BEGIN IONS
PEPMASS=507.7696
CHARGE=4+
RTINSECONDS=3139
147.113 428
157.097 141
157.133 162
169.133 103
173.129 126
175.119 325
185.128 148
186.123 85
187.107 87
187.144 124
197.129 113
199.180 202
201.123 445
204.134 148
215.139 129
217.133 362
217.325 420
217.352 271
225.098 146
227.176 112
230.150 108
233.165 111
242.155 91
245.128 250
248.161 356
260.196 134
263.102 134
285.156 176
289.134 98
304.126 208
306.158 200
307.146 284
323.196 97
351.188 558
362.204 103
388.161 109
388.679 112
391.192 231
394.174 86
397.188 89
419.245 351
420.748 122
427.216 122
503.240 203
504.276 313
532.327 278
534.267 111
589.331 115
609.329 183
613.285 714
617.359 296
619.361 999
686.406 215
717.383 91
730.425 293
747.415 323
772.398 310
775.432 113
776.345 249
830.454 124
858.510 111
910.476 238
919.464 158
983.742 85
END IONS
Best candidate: YSHLITSHQFQPSELIK (high)
PTMs: none
Calculated mass: 2027.0476 Da
Intensity explained: 8%
Cleavages seen: 6 of 16
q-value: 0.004
Protein match: Hexosyltransferase (B3GALT2, Q3T0R9)
Position in protein: 376-392
Protein's organism: Bos taurus
Residues whose order the peaks leave open: Y1-H3, L4-Q9, F10-Q11, P12-E14
Fragment matches: y1 147.113 | y2 260.196 | y3^2 187.144 | y6 686.406 | b3 388.161 | b9^2 534.267
Further peaks fit a co-eluting peptide: RGHFDYQSLLMR [z=3] - y1 175.119 | y2 306.158 | b3 351.188 | y3 419.245 | y4 532.327 | b5 613.285 | y5 619.361 | y6 747.415 | b6 776.345 | y7 910.476

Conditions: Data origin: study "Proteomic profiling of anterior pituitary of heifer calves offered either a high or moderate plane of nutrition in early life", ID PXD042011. This sample is of Bos taurus origin. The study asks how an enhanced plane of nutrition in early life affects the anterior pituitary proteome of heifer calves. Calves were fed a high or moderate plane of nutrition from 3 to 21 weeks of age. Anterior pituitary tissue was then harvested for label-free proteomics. Recorded for this sample: material: anterior pituitary; treatment: high plane of nutrition; time: 21 weeks of age. Proteolysis: trypsin. Fragmentation by HCD; spectra measured on Q Exactive HF.